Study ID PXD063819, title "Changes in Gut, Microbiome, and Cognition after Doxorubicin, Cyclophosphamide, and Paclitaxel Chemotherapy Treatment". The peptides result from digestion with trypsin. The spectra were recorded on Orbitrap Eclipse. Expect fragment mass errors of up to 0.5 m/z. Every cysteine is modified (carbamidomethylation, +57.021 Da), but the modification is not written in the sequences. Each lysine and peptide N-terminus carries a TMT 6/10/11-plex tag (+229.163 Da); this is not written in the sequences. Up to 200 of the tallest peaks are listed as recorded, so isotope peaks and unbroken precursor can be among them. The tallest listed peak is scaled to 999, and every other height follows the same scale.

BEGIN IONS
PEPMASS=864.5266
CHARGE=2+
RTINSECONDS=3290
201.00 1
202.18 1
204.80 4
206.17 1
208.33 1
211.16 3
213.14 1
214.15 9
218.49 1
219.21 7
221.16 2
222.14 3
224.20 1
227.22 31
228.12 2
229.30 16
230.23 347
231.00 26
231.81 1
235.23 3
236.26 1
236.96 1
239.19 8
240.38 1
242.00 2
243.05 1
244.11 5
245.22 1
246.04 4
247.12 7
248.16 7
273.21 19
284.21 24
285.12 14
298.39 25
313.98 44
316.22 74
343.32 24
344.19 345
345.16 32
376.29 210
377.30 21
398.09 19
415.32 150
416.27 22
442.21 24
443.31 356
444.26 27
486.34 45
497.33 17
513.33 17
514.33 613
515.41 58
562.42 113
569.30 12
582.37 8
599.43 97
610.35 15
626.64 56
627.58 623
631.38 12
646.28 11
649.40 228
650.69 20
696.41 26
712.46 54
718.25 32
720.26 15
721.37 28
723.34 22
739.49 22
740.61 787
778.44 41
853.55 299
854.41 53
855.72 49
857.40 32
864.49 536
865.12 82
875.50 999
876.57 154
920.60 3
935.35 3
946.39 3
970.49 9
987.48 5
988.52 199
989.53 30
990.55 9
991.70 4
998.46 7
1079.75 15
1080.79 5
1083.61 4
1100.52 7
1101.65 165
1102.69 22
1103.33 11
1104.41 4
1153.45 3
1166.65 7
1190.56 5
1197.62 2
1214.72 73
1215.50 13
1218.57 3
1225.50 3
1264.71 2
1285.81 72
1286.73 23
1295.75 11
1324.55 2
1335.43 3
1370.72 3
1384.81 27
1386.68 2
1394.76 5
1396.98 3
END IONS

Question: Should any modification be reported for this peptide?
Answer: No, there is none to report.

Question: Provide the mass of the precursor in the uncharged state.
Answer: Mass (neutral) 1727.039 Da, computed as (m/z − 1.00728) × 2.

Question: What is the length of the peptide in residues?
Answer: It has 11 residues.

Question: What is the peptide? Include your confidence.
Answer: NVAILIPESWK (99%)

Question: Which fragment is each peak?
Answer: 875.50 is y5, 740.61 is b5, 627.58 is b4, 514.33 is b3, 443.31 is b2, 344.19 is b1, 853.55 is b6, 649.40 is y3, 376.29 is y1, 988.52 is y6, 1101.65 is y7, 876.57 is y5 M+1, 415.32 is a2, 562.42 is y2, 599.43 is a4, 316.22 is a1, 1214.72 is y8, 1285.81 is y9, 515.41 is b3 M+1, 712.46 is a5, 854.41 is b6 M+1, 855.72 is prec-H2O^2, 486.34 is a3, 778.44 is y4, 857.40 is y5-H2O, 989.53 is y6 M+1, 444.26 is b2 M+1, 1384.81 is y10, 1286.73 is y9 M+1, 1102.69 is y7 M+1, 377.30 is y1 M+1